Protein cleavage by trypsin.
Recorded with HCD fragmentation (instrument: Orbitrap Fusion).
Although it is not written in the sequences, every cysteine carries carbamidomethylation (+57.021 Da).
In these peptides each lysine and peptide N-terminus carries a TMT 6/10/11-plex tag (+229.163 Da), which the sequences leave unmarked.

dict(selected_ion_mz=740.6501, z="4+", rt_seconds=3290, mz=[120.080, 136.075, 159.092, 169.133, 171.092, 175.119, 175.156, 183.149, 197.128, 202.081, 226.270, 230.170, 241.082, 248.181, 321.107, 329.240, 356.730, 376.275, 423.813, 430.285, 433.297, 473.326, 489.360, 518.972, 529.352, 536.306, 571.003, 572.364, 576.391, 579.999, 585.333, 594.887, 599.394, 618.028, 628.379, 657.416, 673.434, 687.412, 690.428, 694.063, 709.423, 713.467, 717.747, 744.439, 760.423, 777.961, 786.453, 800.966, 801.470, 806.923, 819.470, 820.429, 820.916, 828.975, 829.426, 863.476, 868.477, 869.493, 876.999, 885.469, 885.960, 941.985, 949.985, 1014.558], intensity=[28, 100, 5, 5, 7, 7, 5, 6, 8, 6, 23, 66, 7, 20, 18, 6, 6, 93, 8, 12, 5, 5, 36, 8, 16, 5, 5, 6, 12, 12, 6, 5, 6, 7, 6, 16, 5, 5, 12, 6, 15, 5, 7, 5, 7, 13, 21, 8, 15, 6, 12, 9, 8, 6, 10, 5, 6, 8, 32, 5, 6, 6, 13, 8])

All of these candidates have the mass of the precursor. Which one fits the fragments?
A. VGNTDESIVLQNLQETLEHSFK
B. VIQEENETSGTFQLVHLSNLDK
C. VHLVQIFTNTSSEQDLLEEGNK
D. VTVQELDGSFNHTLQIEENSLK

Selected: D, VTVQELDGSFNHTLQIEENSLK.

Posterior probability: 0.99
Peak labels: 120.08 is imm. F; 230.17 is intact tag; 329.24 is b(1); 376.28 is y(1); 430.29 is b(2); 489.36 is y(2); 529.35 is b(3); 576.39 is y(3); 657.42 is b(4); 690.43 is y(4); 786.45 is b(5); 801.47 is y(5)-H2O; 819.47 is y(5); 820.43 is b(13)-H2O++; 820.92 is b(13)-NH3++; 829.43 is b(13)++; 885.96 is b(14)++; 949.99 is b(15)++; 1014.56 is b(7)